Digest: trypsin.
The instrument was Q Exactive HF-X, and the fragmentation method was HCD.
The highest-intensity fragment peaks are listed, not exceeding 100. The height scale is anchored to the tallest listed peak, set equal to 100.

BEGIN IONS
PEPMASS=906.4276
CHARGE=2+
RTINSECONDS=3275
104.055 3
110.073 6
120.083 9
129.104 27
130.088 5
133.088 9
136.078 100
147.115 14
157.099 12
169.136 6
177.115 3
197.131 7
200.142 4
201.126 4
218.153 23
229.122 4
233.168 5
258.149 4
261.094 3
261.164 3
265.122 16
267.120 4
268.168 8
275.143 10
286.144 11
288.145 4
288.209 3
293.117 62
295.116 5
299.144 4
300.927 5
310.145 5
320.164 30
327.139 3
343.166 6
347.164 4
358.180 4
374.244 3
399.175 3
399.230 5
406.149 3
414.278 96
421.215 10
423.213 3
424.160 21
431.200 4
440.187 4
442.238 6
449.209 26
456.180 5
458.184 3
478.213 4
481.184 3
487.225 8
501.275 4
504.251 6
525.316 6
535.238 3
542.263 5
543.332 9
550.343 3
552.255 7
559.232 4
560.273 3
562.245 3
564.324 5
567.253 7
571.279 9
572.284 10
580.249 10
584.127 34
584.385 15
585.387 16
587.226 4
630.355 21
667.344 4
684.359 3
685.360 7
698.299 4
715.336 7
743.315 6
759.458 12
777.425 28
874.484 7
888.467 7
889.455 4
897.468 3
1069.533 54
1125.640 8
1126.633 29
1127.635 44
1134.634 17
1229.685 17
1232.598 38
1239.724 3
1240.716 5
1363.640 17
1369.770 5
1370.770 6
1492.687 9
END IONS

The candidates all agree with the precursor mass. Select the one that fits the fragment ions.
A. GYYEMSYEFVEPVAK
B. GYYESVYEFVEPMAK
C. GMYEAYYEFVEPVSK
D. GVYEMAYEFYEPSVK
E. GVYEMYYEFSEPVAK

Best fit: E
The matched b and y ions number 3 for A, 2 for B, 2 for C, 8 for D and 14 for E.

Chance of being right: 99%
Ion assignments: {"Imm-M": 104.055, "Imm-F": 120.083, "a2": 129.104, "y1-NH3": 130.088, "Imm-Y": 136.078, "y1": 147.115, "b2": 157.099, "int. PV-CO": 169.136, "int. PV": 197.131, "y2-H2O": 200.142, "y2-NH3": 201.126, "y2": 218.153, "int. EM": 261.094, "int. YE-CO": 265.122, "int. MY-CO": 267.120, "int. PVA": 268.168, "int. YE": 293.117, "int. MY": 295.116, "int. YY-CO": 299.144, "b3": 320.164, "int. YY": 327.139, "int. YEM-H2O": 406.149, "y4": 414.278, "a4": 421.215, "int. YEM": 424.160, "b4-H2O": 431.200, "int. YEF": 440.187, "b4": 449.209, "int. YYE": 456.180, "a5": 552.255, "b5-H2O": 562.245, "b5": 580.249, "int. YEMY": 587.226, "y6": 630.355, "b6": 743.315, "y7": 777.425, "y9": 1069.533, "y10": 1232.598, "y11": 1363.640, "y12": 1492.687}
Probably co-isolated: GDLGVEIPTEDVPIVQK [z=2] - b3 286.144, b4 343.166, y3 374.244, b5 442.238, b6 571.279, y5 584.385